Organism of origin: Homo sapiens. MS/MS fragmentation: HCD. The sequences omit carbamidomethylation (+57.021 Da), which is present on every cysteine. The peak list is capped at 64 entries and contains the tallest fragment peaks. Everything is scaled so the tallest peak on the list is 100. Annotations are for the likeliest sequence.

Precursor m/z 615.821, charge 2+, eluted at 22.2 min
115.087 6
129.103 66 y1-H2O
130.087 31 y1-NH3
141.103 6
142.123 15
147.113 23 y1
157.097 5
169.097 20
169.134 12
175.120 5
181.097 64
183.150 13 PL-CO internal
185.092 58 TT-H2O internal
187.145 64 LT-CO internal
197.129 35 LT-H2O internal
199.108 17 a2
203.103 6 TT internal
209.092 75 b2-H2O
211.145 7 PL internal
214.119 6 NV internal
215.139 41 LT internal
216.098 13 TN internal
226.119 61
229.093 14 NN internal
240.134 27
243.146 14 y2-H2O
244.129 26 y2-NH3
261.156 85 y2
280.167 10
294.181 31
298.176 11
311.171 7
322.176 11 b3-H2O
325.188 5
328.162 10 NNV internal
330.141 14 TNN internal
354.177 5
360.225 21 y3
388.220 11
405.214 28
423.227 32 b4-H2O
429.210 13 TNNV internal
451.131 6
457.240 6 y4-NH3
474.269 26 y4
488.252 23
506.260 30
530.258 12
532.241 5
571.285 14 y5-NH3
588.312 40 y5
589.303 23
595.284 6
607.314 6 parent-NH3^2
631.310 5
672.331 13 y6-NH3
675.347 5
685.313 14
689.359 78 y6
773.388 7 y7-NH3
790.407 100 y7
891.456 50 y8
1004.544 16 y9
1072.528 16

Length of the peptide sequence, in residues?
It contains 11 residues.

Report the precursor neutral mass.
Using (m/z − 1.00728) × 2, the mass is 1229.627 Da.

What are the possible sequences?
EPLTTTNNVNK
Assignment confidence: 99%